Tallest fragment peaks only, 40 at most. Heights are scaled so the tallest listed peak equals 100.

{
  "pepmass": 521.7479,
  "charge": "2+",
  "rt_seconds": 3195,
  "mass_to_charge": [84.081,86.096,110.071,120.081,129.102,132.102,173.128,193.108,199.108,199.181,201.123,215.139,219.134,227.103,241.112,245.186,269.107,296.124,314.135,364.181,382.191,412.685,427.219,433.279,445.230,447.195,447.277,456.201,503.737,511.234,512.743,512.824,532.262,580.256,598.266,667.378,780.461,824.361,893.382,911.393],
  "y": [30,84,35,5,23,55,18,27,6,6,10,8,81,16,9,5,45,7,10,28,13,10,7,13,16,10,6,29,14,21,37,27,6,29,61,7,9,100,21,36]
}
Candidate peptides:
1. HMLESPESL: 99%
PTMs: none
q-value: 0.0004
Measured neutral mass: 1041.481 Da
Residues whose order the peaks leave open: H1-M2, P6-E7
Peak labels: 132.102 = y1; 219.134 = y2; 445.230 = y4; 532.262 = y5; 269.107 = b2; 382.191 = b3; 511.234 = b4; 598.266 = b5; 824.361 = b7; 412.685 = b7(2+); 911.393 = b8; 456.201 = b8(2+); 201.123 = y2-18; 427.219 = y4-18; 364.181 = b3-18; 580.256 = b5-18; 893.382 = b8-18; 447.195 = b8-18(2+); 241.112 = a2; 512.743 = parent-18(2+); 199.108 = internal PE-28; 227.103 = internal PE; 296.124 = internal ESP-18; 314.135 = internal ESP; 86.096 = immonium L/I; 110.071 = immonium H

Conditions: Source organism: Homo sapiens. Sample details: run type: fraction series; strain: SK-N-MC expressing HLA-A*02:01; material: cells; health: Ewing sarcoma; treatment: interferon gamma; dose: 100 IU/mL; time: 24 h; extract: HLA class I peptides (bb7.2 immunoprecipitation); fraction: 7. Enzyme field: none; sample not digested. Spectra were recorded on Orbitrap Fusion using HCD fragmentation.